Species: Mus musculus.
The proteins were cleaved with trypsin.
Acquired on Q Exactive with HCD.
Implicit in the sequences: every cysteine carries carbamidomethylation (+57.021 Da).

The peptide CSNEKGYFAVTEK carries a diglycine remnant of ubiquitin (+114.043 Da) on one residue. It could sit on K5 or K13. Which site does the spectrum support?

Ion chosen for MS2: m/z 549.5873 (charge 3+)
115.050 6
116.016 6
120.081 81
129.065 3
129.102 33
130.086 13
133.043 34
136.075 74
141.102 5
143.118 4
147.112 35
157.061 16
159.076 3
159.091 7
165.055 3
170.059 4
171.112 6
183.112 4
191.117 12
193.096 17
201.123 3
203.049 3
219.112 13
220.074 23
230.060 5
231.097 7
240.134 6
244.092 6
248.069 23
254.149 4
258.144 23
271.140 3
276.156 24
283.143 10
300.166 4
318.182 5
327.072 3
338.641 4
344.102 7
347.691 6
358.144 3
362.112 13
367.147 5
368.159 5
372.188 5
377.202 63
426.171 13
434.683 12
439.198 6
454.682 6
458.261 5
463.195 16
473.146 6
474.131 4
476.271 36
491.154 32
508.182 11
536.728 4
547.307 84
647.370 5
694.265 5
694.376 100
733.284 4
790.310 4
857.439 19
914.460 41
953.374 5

The modification must be on K5, not on K13, to fit y3 at 377.202, y5 at 547.307 and y6 at 694.376. Modified at K5: CSNEK[+114.0429]GYFAVTEK.

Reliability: 0.99
Peak annotations: imm(F) 120.081; y1-H2O 129.102; y1-NH3 130.086; a1 133.043; imm(Y) 136.075; internal-AV-CO 143.118; y1 147.112; internal-AV 171.112; internal-VT-H2O 183.112; internal-FA-CO 191.117; internal-VT 201.123; internal-FA 219.112; a2 220.074; b2-H2O 230.060; internal-TE 231.097; internal-NE 244.092; b2 248.069; y2-H2O 258.144; y2 276.156; internal-K[+114.0429]G 300.166; internal-FAV 318.182; b3-H2O 344.102; y6(2+) 347.691; b5-H2O(2+) 358.144; b3 362.112; b5(2+) 367.147; internal-GYF 368.159; internal-EK[+114.0429] 372.188; y3 377.202; internal-GYFA 439.198; y4-H2O 458.261; b4-H2O 473.146; b4-NH3 474.131; y4 476.271; b4 491.154; y5 547.307; y6 694.376; b6 790.310; y7 857.439; y8 914.460; b7 953.374